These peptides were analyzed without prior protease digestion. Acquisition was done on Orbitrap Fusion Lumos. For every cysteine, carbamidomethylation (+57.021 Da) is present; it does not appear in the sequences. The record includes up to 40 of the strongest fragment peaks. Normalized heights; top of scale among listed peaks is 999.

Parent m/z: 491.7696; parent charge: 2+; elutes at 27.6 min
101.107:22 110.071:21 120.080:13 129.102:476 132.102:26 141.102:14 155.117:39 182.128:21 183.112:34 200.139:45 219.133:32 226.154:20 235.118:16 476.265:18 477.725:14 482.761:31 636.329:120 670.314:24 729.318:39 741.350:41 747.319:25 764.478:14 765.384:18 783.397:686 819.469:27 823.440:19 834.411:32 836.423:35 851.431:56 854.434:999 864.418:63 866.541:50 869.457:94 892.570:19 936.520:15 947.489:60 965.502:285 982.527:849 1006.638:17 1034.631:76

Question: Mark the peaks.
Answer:
ion	m/z
y1	132.10
y2	219.13
y6	636.33
y7	783.40
y8	854.43
b2	200.14
b8	851.43
y7-H2O	765.38
y8-H2O	836.42
b2-H2O	182.13
b2-NH3	183.11
b8-NH3	834.41
a1	101.11
a8	823.44
p-H2O^2+	482.76
p	982.53
Imm-F	120.08

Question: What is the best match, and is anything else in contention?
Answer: KAFSRSSSL [firm, 99%]

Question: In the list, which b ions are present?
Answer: b2 and b8.

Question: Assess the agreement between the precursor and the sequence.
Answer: The computed m/z is 491.7694; the error is therefore +0.3 ppm.

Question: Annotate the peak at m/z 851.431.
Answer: The m/z 851.431 peak is b8, meaning the first 8 residues (KAFSRSSS), charge 1+.

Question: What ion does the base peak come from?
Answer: The peak at m/z 854.434 comes from y8, that is, the last 8 residues (AFSRSSSL), charge 1+.